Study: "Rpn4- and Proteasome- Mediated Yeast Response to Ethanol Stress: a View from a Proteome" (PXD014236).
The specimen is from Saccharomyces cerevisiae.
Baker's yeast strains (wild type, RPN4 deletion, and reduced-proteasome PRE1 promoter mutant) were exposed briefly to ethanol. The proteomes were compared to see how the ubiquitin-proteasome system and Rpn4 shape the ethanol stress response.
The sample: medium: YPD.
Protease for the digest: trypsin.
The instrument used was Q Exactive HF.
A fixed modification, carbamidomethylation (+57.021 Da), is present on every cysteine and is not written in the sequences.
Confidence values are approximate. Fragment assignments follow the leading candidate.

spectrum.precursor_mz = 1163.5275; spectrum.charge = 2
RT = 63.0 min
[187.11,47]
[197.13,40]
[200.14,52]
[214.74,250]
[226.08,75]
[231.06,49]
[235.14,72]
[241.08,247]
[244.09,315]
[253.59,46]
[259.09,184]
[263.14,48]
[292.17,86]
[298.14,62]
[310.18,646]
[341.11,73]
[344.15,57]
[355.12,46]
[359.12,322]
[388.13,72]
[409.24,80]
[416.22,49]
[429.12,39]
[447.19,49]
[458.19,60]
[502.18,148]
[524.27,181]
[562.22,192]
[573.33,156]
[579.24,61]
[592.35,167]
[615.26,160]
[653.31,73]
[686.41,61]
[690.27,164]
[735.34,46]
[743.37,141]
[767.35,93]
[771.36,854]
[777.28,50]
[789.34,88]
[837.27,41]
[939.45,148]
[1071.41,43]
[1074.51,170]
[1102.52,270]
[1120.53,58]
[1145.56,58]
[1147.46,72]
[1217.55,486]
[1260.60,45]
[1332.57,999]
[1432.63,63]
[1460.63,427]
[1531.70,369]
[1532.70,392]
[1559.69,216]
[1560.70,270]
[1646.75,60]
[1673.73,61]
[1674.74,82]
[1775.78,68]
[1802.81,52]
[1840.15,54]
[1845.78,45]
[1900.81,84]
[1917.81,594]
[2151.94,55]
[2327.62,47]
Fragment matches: 310.18 is y_2 +YK; 409.24 is y_3 +V; 524.27 is y_4 +D; 653.31 is y_5 +E; 767.35 is y_6 +N; 259.09 is b_2 +(ac)-SE; 388.13 is b_3 +E; 502.18 is b_4 +N; 615.26 is b_5 +L; 771.36 is b_6 +R; 939.45 is b_8 +PA; 1102.52 is b_9 +Y; 1217.55 is b_10 +D; 1332.57 is b_11 +D; 1460.63 is b_12 +Q; 1559.69 is b_13 +V; 1673.73 is b_14 +N; 1917.81 is b_16 +ED; 292.17 is y_2-H2O; 241.08 is b_2-H2O; 743.37 is a_6; 1432.63 is a_12; 1531.70 is a_13; 226.08 is int. EN-H2O; 231.06 is int. DD; 235.14 is int. VY-CO; 244.09 is int. EN; 263.14 is int. VY; 344.15 is int. EDV; 359.12 is int. DDQ; 447.19 is int. PAYD; 458.19 is int. DDQV; 562.22 is int. PAYDD; 690.27 is int. PAYDDQ; 1532.70 is a_13 isotope; 1560.70 is b_13 isotope; 1674.74 is b_14 isotope
Top hit: (ac)-SEENLRPAYDDQVNEDVYK
Confidence in the match: very high
Next best: none found
Calculated mass: 2325.0397 Da; Mass error: +0.3 ppm; Cleavages seen: 15 of 18; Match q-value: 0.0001; Source protein: tRNA pseudouridine synthase 1 (PUS1, Q12211); Precursor neutral mass: 2325.040 Da; Stretches of unproven order: S1-E2, P7-A8, Y18-K19